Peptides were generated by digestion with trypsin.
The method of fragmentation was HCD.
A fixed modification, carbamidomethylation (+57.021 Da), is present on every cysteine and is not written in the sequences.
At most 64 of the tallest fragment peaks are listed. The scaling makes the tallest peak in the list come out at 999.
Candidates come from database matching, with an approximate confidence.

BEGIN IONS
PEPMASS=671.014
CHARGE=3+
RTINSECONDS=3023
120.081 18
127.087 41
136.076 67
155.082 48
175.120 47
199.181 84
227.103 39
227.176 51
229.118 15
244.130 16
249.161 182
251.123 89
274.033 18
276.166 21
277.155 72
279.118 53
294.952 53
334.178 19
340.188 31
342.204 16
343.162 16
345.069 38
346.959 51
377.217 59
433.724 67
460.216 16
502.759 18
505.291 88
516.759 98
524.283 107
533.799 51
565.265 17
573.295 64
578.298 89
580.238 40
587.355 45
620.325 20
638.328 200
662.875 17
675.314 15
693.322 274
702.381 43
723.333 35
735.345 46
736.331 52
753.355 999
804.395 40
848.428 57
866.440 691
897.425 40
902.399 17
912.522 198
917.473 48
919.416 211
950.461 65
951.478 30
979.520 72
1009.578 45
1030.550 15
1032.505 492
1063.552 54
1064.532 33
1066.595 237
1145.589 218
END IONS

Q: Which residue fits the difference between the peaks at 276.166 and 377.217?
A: A gap of 101.051 fits threonine (T), residue mass 101.048.

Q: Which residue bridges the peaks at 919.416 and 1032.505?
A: Difference 113.089, in line with leucine or isoleucine (L/I) (residue mass 113.084).

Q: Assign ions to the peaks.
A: 175.120 -> y1 +R | 276.166 -> y2 +T | 377.217 -> y3 +T | 524.283 -> y4 +F | 638.328 -> y5 +N | 753.355 -> y6 +N[Deamidated] | 866.440 -> y7 +L | 433.724 -> y7++ | 979.520 -> y8 +I | 580.238 -> b5 | 693.322 -> b6 +I | 919.416 -> b8 +PE | 460.216 -> b8++ | 1032.505 -> b9 +I | 516.759 -> b9++ | 1145.589 -> b10 +I | 573.295 -> b10++ | 735.345 -> y6-H2O | 736.331 -> y6-NH3 | 848.428 -> y7-H2O | 675.314 -> b6-H2O | 199.181 -> int(II-CO) | 227.103 -> int(PE) | 227.176 -> int(II) | 229.118 -> int(LN[Deamidated]) | 340.188 -> int(IPE) | 342.204 -> int(ILN[Deamidated]) | 343.162 -> int(LN[Deamidated]N) | 578.298 -> int(PTEHI) | 120.081 -> Imm-F

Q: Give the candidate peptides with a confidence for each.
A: DPTEHIPEIILN[Deamidated]NFTTR
Estimated probability: 98%